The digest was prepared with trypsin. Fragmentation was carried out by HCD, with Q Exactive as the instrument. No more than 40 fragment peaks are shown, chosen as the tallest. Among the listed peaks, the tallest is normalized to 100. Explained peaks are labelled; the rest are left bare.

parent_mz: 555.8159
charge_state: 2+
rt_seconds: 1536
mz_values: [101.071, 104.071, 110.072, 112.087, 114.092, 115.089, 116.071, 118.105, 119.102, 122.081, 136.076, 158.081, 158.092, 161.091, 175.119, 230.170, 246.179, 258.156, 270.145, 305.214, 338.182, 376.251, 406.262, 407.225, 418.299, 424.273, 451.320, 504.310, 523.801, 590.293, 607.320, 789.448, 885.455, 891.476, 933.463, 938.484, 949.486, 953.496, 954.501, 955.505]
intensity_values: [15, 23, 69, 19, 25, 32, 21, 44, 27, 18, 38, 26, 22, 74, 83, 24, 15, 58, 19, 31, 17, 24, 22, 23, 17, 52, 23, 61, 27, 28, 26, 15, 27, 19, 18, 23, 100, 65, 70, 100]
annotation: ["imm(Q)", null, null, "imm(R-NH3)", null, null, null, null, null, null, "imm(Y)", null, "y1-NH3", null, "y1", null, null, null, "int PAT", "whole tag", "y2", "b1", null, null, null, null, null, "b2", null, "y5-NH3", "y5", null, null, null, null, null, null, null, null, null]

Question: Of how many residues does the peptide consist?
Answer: Length: 7 residues.

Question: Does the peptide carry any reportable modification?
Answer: Yes, the peptide carries a TMTpro tag on the N-terminus.

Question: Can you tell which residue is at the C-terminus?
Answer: Arginine (R)

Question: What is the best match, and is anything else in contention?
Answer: {"[TMTpro]-AQPATYR": "95%"}

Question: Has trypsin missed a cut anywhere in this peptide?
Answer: None present.

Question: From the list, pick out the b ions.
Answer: b1 and b2.

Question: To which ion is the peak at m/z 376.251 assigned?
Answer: Ion b1 is the peak at m/z 376.251: the first residue (A), charge 1+.